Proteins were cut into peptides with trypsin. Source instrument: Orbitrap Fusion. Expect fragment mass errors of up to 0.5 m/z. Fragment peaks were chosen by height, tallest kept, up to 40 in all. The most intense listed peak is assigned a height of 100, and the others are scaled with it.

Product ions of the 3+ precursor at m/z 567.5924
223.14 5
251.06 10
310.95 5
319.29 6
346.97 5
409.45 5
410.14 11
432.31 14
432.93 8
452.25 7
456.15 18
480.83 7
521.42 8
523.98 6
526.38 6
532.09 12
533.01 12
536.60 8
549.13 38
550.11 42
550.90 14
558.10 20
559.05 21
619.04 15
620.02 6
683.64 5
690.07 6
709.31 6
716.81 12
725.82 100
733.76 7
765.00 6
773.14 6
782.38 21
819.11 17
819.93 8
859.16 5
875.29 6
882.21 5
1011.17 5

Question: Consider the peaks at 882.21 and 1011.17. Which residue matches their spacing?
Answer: The residue mass of glutamate (E) is 129.04, which matches the gap of 128.96.

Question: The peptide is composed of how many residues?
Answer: 16 residues long.

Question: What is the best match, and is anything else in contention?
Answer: HIGGSDDTVEAYHSGR, probability 99%

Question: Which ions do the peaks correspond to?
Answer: 223.14 -> a2+, 251.06 -> b2+, 319.29 -> y3+, 410.14 -> y7++, 432.93 -> b9-H2O++, 452.25 -> b5+, 456.15 -> y4+, 549.13 -> b6-H2O+, 559.05 -> y10-H2O++ or y10-NH3++, 619.04 -> y5+, 620.02 -> y5+ isotope, 690.07 -> y6+, 716.81 -> y14-H2O++, 725.82 -> y14++, 782.38 -> y15++, 819.11 -> y7+, 819.93 -> y7+ isotope, 882.21 -> b9+, 1011.17 -> b10+